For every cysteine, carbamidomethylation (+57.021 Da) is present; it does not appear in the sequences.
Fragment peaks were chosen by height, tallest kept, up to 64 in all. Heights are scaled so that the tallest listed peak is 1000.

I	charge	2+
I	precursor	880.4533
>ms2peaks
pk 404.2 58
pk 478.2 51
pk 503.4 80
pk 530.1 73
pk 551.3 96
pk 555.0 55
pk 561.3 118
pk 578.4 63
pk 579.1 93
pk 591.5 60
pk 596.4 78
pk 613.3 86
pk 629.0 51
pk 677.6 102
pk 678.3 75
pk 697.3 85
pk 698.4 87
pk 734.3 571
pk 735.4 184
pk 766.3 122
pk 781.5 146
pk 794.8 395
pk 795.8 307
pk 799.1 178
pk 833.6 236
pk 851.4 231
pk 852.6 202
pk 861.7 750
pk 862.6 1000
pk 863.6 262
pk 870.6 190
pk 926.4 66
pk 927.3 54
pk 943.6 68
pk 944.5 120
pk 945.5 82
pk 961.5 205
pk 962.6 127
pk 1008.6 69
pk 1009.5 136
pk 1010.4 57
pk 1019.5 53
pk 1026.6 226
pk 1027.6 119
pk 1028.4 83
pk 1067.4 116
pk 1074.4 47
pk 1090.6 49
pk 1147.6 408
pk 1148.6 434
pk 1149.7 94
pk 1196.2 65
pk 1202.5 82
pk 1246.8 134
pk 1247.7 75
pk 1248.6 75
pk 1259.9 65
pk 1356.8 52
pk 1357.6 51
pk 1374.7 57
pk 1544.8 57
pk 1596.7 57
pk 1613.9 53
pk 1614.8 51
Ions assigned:
404.2: y4
503.4: y5 +V
677.6: y7 +SS
734.3: y8 +G
833.6: y9 +V
961.5: y10 +Q
1147.6: y11 +W
1246.8: y12 +V
1374.7: y13 +Q
613.3: b6
1026.6: b9 +WQV
1613.9: b16
943.6: y10-H2O
944.5: y10-NH3
596.4: b6-NH3
781.5: b7-H2O
1008.6: b9-H2O
1009.5: b9-NH3
1596.7: b16-NH3
735.4: y8 13C
945.5: y10-NH3 13C
962.6: y10 13C
1010.4: b9-NH3 13C
1027.6: b9 13C
1247.7: y12 13C
1614.8: b16 13C
First choice: GTLNQVWQVGSSVDAAK (99%)
Chemical formula: C76H122N22O26
Calculated mass: 1758.8901 Da
Explained intensity: 37%
Observed mass: 1758.892 Da
Stretches of unproven order: G1-N4, D14-A16

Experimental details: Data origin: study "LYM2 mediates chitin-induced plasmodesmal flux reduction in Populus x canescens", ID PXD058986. The sample was taken from Populus tremula x Populus alba. Recorded for this sample: strain: INRA 717-1B4; material: leaf; extract: chitin bead affinity pull-down, SDS-PAGE gel slice in-gel tryptic digest. Peptides were produced with trypsin as the protease. Source instrument: LTQ Orbitrap Velos. Fragment m/z values are accurate only to about 0.5.